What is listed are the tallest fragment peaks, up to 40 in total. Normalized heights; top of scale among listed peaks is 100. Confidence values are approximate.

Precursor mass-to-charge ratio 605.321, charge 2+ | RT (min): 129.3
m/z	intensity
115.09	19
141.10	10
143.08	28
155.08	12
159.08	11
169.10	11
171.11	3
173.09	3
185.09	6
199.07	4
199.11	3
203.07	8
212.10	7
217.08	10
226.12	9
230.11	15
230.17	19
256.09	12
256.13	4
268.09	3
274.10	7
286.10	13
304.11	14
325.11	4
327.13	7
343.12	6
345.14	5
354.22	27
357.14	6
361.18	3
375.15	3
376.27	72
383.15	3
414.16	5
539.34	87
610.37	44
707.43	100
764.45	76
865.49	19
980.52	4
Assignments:
376.27  y1 +K[TMT6plex]
539.34  y2 +Y
610.37  y3 +A
707.43  y4 +P
764.45  y5 +G
865.49  y6 +T
980.52  y7 +D
143.08  b2 +AA
230.11  b3 +S
345.14  b4 +D
212.10  b3-H2O
327.13  b4-H2O
115.09  a2
141.10  internal PA-CO
155.08  internal GP
159.08  internal AS
169.10  internal PA
199.07  internal DT-H2O
203.07  internal SD
217.08  internal DT
226.12  internal GPA
256.09  internal ASD-H2O
256.13  internal TGP
274.10  internal ASD
286.10  internal SDT-H2O
304.11  internal SDT
375.15  internal ASDT
230.17  intact tag
Peptide: AASDTGPAYK[TMT6plex], very high, 99%
Calculated monoisotopic mass: 1208.6240 Da | Intensity explained: 90% | Cleavages seen: 8 of 9 | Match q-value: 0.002 | Residues whose order the peaks leave open: none

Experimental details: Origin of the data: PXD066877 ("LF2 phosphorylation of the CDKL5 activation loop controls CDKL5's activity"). Source organism: Chlamydomonas reinhardtii. Experimental condition: method: TMT 6-plex, Q Exactive Plus. The enzyme used for digestion was trypsin. Fragmentation was done with HCD.